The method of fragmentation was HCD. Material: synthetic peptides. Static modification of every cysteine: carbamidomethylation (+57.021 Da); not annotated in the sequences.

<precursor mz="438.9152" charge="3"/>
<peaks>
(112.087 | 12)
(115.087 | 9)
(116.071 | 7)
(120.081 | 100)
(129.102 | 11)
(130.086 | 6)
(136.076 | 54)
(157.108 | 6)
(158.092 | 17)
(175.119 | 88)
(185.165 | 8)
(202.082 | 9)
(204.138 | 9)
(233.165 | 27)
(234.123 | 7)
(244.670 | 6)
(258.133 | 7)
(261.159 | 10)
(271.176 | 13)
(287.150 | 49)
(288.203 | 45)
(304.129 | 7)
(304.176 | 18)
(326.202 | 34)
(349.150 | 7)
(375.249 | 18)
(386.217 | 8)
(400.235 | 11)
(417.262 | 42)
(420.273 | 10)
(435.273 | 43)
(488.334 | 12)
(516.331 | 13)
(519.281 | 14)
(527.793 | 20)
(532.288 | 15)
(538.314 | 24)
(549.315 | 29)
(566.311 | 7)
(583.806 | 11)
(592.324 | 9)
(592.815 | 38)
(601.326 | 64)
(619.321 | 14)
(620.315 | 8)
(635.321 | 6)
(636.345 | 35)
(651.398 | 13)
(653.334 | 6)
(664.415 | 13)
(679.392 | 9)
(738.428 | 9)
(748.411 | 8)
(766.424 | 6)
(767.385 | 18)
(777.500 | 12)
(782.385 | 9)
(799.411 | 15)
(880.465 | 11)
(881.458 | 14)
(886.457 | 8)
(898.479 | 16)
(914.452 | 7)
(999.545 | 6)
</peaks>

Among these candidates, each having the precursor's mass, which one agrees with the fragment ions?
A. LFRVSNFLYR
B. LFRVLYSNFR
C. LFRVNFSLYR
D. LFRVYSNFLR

D fits best. Count the b and y ions that match: 8 for A, 8 for B, 8 for C and 15 for D.

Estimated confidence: 99%
Matched peaks: 175.119 is y1; 288.203 is y2; 435.273 is y3; 549.315 is y4; 636.345 is y5; 799.411 is y6; 898.479 is y7; 527.793 is y8²⁺; 601.326 is y9²⁺; 261.159 is b2; 417.262 is b3; 516.331 is b4; 679.392 is b5; 766.424 is b6; 880.465 is b7; 157.108 is y1-H2O; 158.092 is y1-NH3; 271.176 is y2-NH3; 532.288 is y4-NH3; 619.321 is y5-NH3; 782.385 is y6-NH3; 881.458 is y7-NH3; 519.281 is y8-NH3²⁺; 592.324 is y9-H2O²⁺; 592.815 is y9-NH3²⁺; 400.235 is b3-NH3; 748.411 is b6-H2O; 233.165 is a2; 488.334 is a4; 651.398 is a5; 738.428 is a6; 202.082 is int SN; 304.176 is int FR; 349.150 is int SNF; 566.311 is int FRVY; 112.087 is R-NH3 immonium; 120.081 is F immonium; 136.076 is Y immonium